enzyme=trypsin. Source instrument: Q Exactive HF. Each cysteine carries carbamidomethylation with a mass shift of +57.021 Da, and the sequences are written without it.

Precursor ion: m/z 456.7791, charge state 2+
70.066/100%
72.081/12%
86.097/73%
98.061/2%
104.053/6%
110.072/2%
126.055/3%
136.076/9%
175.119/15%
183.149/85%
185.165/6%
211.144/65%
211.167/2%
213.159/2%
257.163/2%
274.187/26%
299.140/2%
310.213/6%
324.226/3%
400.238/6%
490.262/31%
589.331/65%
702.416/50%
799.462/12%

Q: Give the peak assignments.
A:
- y1, 175.119
- y2, 274.187
- y4, 490.262
- y5, 589.331
- y6, 702.416
- y7, 799.462
- y7++, 400.238
- b2, 211.144
- b3, 324.226
- y2-NH3, 257.163
- a2, 183.149
- int. LV-CO, 185.165
- int. LV, 213.159
- int. PLV, 310.213
- imm. P, 70.066
- imm. V, 72.081
- imm. L/I, 86.097

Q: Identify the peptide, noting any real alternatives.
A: LPLVSEVR - 99%